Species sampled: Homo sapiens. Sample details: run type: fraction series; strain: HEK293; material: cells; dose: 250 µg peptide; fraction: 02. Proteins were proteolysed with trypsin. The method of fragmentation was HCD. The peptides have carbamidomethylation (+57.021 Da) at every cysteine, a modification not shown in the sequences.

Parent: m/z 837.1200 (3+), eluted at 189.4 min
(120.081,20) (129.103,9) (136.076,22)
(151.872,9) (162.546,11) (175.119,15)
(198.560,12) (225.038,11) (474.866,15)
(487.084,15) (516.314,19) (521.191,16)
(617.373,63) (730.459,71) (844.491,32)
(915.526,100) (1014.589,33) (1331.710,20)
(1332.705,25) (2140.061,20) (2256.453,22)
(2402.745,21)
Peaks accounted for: 175.119 -> y1+, 516.314 -> y4+, 844.491 -> y7+, 915.526 -> y8+, 1014.589 -> y9+, 617.373 -> b5+, 730.459 -> b6+, 1331.710 -> b11+, 136.076 -> immonium Y, 1332.705 -> b11+ 13C
What it could be:
1) RLAYLLQQTDEYVANLTELVR selected as M+1 90%
Mods: none
Chemical formula: C112H182N30O35
Explained intensity: 69%
Backbone bonds with an ion: 8 of 20
Order not shown by the fragments: R1-L5, Q7-E11, N15-T17, E18-V20